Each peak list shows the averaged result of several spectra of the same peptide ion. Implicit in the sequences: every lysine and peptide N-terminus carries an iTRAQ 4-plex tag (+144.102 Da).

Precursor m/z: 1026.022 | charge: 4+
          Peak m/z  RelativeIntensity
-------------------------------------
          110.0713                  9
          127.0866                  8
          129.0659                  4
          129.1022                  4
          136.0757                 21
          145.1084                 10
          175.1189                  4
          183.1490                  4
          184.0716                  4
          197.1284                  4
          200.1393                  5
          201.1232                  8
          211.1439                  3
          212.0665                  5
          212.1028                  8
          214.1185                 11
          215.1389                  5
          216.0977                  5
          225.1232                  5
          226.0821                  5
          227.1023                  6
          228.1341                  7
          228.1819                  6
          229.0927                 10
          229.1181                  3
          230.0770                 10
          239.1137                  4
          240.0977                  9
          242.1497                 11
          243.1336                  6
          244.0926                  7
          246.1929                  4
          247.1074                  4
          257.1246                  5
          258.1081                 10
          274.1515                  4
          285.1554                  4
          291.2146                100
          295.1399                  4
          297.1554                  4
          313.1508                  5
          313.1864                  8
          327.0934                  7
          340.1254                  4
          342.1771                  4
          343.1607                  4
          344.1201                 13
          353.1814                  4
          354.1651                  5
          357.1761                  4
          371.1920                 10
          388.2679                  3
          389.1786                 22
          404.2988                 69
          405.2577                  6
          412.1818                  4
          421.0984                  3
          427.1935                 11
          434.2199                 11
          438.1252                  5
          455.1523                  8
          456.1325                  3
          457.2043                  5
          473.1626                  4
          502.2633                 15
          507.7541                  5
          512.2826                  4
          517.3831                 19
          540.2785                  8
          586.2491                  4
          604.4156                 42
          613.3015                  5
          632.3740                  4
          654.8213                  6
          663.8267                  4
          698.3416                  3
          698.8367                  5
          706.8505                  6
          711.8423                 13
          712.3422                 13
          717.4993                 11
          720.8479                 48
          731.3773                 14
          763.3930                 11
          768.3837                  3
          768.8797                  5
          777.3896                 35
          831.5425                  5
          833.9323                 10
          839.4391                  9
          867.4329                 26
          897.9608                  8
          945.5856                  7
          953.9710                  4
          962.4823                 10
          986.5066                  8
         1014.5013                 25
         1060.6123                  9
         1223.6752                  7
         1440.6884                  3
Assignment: EDILDHFPNTNILQEIENNDLQQYDNNLSIIK (99%)
Elemental formula: C174[13C]6H282N46[15N]2O61; Share of listed intensity explained: 81%; Protein: Adenylate kinase isoenzyme 6 homolog (PFA_0530c, Q8I236); Location: 148-179; Order not fixed by the main ion series: L4-H6, P8-N9, I16-Q23
Fragment annotation:
H immonium 110.0713
Y immonium 136.0757
intact tag 145.1084
internal NI-CO 200.1393
internal LS 201.1232
internal PN 212.1028
internal EI-CO 215.1389
internal NT 216.0977
internal EI-H2O 225.1232
internal EN-H2O 226.0821
internal NI 228.1341
internal NN 229.0927
internal DI 229.1181
internal ND 230.0770
internal QE-H2O 240.0977
internal LQ 242.1497
internal EI 243.1336
internal EN 244.0926
internal QQ 257.1246
internal QE 258.1081
b1 274.1515
y1 291.2146
internal PNT-H2O 295.1399
internal PNT 313.1508
internal NNL 342.1771
internal NDL 343.1607
internal NND 344.1201
internal LQE-H2O 353.1814
internal IEN 357.1761
internal LQE 371.1920
b2 389.1786
y2 404.2988
internal PNTN 427.1935
b6++ 434.2199
internal NNDL 457.2043
internal ENND 473.1626
b3 502.2633
b7++ 507.7541
y3 517.3831
internal PNTNI 540.2785
y4 604.4156
b9++ 613.3015
b10-H2O++ 654.8213
b10++ 663.8267
b11-H2O++ 711.8423
b11-H2O++ isotope 712.3422
y5 717.4993
b11++ 720.8479
b12-H2O++ 768.3837
b12-NH3++ 768.8797
b12++ 777.3896
y6 831.5425
b13++ 833.9323
a6 839.4391
b6 867.4329
b14++ 897.9608
y7 945.5856
b15-NH3++ 953.9710
b15++ 962.4823
a7 986.5066
b7 1014.5013
y8 1060.6123
y9 1223.6752
b11 1440.6884

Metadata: Sampled organism(s): Plasmodium falciparum. Frag. method: HCD.